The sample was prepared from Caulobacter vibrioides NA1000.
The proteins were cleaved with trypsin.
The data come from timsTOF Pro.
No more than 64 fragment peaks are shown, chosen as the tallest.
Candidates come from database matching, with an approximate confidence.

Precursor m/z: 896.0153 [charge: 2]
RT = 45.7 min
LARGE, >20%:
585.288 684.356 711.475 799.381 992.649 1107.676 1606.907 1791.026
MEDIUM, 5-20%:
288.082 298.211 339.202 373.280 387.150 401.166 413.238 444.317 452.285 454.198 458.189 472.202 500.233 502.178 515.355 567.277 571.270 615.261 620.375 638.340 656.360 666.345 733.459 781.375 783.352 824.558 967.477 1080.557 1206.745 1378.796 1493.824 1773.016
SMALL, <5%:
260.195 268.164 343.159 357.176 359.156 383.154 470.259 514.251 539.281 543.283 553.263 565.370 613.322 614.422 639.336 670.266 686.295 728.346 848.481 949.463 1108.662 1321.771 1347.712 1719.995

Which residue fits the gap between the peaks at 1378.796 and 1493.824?
That is a gap of 115.028, so it matches aspartate (D) (residue mass 115.027).

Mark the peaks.
260.195 = y2, 373.280 = y3, 444.317 = y4, 515.355 = y5, 614.422 = y6, 711.475 = y7, 824.558 = y8, 992.649 = y10, 1107.676 = y11, 1206.745 = y12, 1321.771 = y13, 1378.796 = y14, 1493.824 = y15, 1606.907 = y16, 1719.995 = y17, 298.211 = b3, 413.238 = b4, 470.259 = b5, 585.288 = b6, 684.356 = b7, 799.381 = b8, 967.477 = b10, 1080.557 = b11, 1347.712 = b14, 567.277 = b6-H2O, 666.345 = b7-H2O, 781.375 = b8-H2O, 949.463 = b10-H2O, 656.360 = a7, 1791.026 = prec, 268.164 = PVA internal, 288.082 = DGD internal, 339.202 = PVAA internal, 387.150 = DGDV internal, 401.166 = LDGD internal, 452.285 = PVAAI internal, 565.370 = PVAAIL internal

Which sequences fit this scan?
#1 ALLDGDVDPALPVAAILK	confident

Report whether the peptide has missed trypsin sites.
Zero.